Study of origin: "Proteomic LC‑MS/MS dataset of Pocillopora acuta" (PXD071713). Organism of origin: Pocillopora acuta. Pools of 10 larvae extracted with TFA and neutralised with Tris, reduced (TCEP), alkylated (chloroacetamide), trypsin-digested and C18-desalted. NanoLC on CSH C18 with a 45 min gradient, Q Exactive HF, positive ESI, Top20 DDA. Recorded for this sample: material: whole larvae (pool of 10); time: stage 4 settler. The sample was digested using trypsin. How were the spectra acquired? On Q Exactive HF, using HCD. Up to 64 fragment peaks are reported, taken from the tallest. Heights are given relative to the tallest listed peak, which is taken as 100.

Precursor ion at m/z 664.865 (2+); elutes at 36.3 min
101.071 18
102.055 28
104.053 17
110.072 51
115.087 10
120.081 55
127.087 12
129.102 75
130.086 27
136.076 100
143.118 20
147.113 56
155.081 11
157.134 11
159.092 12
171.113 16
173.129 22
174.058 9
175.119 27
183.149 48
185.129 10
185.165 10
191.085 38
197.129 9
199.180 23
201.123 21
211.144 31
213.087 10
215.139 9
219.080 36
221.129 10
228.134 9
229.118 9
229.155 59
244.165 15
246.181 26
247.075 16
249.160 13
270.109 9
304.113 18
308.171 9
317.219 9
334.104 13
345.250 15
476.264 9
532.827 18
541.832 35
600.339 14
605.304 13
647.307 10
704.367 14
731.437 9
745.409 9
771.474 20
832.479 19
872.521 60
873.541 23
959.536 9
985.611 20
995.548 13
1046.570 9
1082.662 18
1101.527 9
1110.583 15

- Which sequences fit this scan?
  MDPLTNLQVAVK
Conf.: high, 99%

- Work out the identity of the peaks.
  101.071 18 imm(Q)
102.055 28 unknown
104.053 17 imm(M)
110.072 51 unknown
115.087 10 unknown
120.081 55 unknown
127.087 12 unknown
129.102 75 y1-H2O
130.086 27 y1-NH3
136.076 100 unknown
143.118 20 unknown
147.113 56 y1
155.081 11 unknown
157.134 11 unknown
159.092 12 unknown
171.113 16 unknown
173.129 22 unknown
174.058 9 unknown
175.119 27 unknown
183.149 48 unknown
185.129 10 unknown
185.165 10 unknown
191.085 38 unknown
197.129 9 unknown
199.180 23 unknown
201.123 21 unknown
211.144 31 unknown
213.087 10 unknown
215.139 9 unknown
219.080 36 a2
221.129 10 unknown
228.134 9 unknown
229.118 9 unknown
229.155 59 y2-NH3
244.165 15 unknown
246.181 26 y2
247.075 16 b2
249.160 13 unknown
270.109 9 unknown
304.113 18 unknown
308.171 9 unknown
317.219 9 y3
334.104 13 unknown
345.250 15 unknown
476.264 9 unknown
532.827 18 y10-H2O++
541.832 35 y10++
600.339 14 unknown
605.304 13 unknown
647.307 10 unknown
704.367 14 unknown
731.437 9 unknown
745.409 9 unknown
771.474 20 y7
832.479 19 unknown
872.521 60 y8
873.541 23 unknown
959.536 9 unknown
985.611 20 y9
995.548 13 unknown
1046.570 9 unknown
1082.662 18 y10
1101.527 9 unknown
1110.583 15 unknown